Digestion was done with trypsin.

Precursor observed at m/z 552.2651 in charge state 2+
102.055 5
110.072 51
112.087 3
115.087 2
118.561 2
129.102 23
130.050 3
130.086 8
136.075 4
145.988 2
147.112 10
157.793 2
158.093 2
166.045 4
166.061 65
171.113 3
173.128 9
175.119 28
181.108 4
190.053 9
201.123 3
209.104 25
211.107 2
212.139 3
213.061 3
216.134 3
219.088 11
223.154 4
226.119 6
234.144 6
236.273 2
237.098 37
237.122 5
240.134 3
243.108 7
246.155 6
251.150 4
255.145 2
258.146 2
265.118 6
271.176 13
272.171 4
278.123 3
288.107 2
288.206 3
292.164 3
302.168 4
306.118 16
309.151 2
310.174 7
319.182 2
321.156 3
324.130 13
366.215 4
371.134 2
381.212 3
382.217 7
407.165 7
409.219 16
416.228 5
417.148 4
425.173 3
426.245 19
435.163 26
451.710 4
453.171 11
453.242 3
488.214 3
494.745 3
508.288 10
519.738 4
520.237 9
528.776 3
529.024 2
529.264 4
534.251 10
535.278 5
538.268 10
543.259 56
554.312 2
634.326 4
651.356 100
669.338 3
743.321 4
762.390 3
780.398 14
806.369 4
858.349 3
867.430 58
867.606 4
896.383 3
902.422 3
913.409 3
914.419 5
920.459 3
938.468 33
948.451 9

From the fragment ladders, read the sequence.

Precursor m/z 552.2651 at 2+ works out to 1102.516 Da neutral mass.

The y ions, taken from the C-terminus, build up from water plus a proton (19.018):
y1 175.119: +156.101 = R
y2 272.171: +97.052 = P
y4 426.245: +154.074 = a gap consistent with G + P
y6 651.356: +225.111 = a gap consistent with P + Q
y7 780.398: +129.042 = E
y8 867.430: +87.032 = S
y9 938.468: +71.038 = A
Taking the last y ion from MH+ leaves 165.05 = H with the terminal +27.99

b fragments, read from the N-terminus, starting with one proton (1.007):
b1 166.061: +165.054 = H with the terminal +27.99
b2 237.098: +71.037 = A
b3 324.130: +87.032 = S
b4 453.171: +129.041 = E

What the steps support is (fo)-HASE<225.111><154.074>PR; they leave the rest open.

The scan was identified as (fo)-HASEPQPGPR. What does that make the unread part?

225.111 Da is PQ, whose residues add up to 225.111.
154.074 Da is PG, whose residues add up to 154.074.
Whole peptide: calculated 1102.516 Da, measured 1102.516.

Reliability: good
Interpreted peaks: 175.119 [y1] | 272.171 [y2] | 426.245 [y4] | 651.356 [y6] | 780.398 [y7] | 867.430 [y8] | 938.468 [y9] | 166.061 [b1] | 237.098 [b2] | 324.130 [b3] | 453.171 [b4] | 158.093 [y1-NH3] | 255.145 [y2-NH3] | 409.219 [y4-NH3] | 634.326 [y6-NH3] | 762.390 [y7-H2O] | 920.459 [y9-H2O] | 219.088 [b2-H2O] | 306.118 [b3-H2O] | 435.163 [b4-H2O] | 209.104 [a2] | 543.259 [p-H2O^2+] | 226.119 [int(PQ)] | 102.055 [immonium E] | 110.072 [immonium H] | 112.087 [immonium R-NH3]